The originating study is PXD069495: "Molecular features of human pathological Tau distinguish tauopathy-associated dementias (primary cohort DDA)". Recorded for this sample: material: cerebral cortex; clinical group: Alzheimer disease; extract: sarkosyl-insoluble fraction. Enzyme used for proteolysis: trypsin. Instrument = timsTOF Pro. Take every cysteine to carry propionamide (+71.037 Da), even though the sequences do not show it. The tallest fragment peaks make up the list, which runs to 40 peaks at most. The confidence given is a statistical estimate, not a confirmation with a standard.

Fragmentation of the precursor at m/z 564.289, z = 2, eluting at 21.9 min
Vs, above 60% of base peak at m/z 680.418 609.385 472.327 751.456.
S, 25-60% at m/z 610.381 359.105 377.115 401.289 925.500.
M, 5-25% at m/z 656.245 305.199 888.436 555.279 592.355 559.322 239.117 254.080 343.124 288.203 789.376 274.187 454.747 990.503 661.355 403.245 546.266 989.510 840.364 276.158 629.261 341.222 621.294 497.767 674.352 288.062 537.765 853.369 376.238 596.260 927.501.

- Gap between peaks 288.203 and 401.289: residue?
  That is a gap of 113.086, so it matches leucine or isoleucine (L/I) (residue mass 113.084).

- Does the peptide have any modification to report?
  No modification to report.

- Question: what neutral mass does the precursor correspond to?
  By the relation M = (m/z − 1.00728) × 2, M is 1126.563 Da.

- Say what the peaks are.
  288.20 is y2 +LR | 401.29 is y3 +I | 472.33 is y4 +A | 609.39 is y5 +H | 305.20 is y5^2 | 680.42 is y6 +A | 751.46 is y7 +A | 376.24 is y7^2 | 925.50 is y8 +C | 377.12 is b3 +DSC | 656.25 is b6 +AAH | 840.36 is b8 +AI | 592.36 is y5-17 | 454.75 is y8-17^2 | 497.77 is y9-18^2 | 359.11 is b3-18 | 555.28 is precursor-18^2

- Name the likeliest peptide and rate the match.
  * DSCAAHAILR 99%

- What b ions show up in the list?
  b3, b6 and b8.

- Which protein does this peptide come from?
  Inositol polyphosphate 1-phosphatase (INPP1, P49441), residues 316 to 325.

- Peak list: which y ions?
  y2, y3, y4, y5, y6, y7 and y8.